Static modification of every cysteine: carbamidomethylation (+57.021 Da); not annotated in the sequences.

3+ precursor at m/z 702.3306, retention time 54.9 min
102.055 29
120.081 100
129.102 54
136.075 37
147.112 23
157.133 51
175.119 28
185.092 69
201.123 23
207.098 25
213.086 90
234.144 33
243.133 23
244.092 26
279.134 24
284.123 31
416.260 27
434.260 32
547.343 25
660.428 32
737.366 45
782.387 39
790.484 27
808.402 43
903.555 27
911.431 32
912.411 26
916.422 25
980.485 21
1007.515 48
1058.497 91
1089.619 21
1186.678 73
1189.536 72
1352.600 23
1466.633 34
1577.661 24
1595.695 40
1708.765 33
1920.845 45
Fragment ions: 102.055 = immonium E; 120.081 = immonium F; 136.075 = immonium Y; 157.133 = a2; 175.119 = y1; 185.092 = int(PD-CO); 213.086 = int(PD); 243.133 = int(IE); 244.092 = int(EN); 416.260 = y3; 782.387 = y6; 911.431 = y7; 1058.497 = y8; 1189.536 = y9; 1352.600 = y10; 1466.633 = y11; 1577.661 = y12-H2O; 1595.695 = y12; 1708.765 = y13; 1920.845 = y15
Ranked matches:
1) ALPDIENYMFENHDQLR: very strong
PTMs: none
Molecular formula: C92H137N25O30S
Precursor error: +0.8 ppm
Intensity explained: 58%
Bond coverage: 11 of 16
From protein: Protein unc-45 homolog B (Unc45b, Q8CGY6)
Residues: 762-778
Species: Mus musculus
Residues the ladder does not order: A1-L2, P3-D4, N12-D14, Q15-L16

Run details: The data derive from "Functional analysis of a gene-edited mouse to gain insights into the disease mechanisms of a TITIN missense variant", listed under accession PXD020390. Source species: Mus musculus. Sample details: material: heart. Protease: trypsin. Analysis was carried out on Q Exactive.